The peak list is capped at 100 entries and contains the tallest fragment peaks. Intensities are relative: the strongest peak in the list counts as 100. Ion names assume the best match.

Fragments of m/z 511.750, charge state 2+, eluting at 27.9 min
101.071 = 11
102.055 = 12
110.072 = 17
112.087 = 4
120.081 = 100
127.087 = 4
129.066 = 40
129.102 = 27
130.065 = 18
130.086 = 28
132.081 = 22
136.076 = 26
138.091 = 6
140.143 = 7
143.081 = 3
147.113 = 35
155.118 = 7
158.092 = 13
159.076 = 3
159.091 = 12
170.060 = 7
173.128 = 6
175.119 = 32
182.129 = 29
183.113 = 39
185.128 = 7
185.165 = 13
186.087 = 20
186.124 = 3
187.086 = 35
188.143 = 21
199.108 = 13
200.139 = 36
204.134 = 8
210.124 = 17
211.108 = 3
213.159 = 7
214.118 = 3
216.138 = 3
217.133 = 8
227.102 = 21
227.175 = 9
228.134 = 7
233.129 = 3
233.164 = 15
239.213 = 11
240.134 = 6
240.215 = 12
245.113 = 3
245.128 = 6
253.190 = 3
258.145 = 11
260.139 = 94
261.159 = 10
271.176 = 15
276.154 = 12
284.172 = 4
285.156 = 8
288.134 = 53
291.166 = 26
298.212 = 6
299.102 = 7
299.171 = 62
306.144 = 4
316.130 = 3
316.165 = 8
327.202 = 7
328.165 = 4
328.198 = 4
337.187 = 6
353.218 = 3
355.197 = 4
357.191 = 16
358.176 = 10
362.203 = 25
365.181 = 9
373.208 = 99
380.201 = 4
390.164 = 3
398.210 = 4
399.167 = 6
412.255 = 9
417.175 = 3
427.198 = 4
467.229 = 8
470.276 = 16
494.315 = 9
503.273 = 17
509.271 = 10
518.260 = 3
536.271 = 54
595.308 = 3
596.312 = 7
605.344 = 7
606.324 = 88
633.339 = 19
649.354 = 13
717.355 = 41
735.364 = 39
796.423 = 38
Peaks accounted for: y1 147.113, y2 204.134, y3 291.166, y4 362.203, y5 509.271, y6 606.324, y7 735.364, b2 288.134, b3 417.175, y1-H2O 129.102, y1-NH3 130.086, y2-H2O 186.124, y7-H2O 717.355, b3-H2O 399.167, a2 260.139, int FAS 306.144, int PFA 316.165, imm. E 102.055, imm. F 120.081, imm. W 159.091
Candidate sequences:
* TWEPFASGK	0.99
Mods: none
Chemical formula: C48H67N11O14
Share of listed intensity explained: 36%
Bond coverage: 7 of 8
Source protein: Transthyretin (TTR, P02766)
Residues: 60-68
Organism: Homo sapiens
Stretches of unproven order: T1-W2

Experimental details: Source species: Homo sapiens. Sample details: material: blood plasma; clinical group: obesity; extract: undepleted plasma digest. Peptides were fragmented with HCD.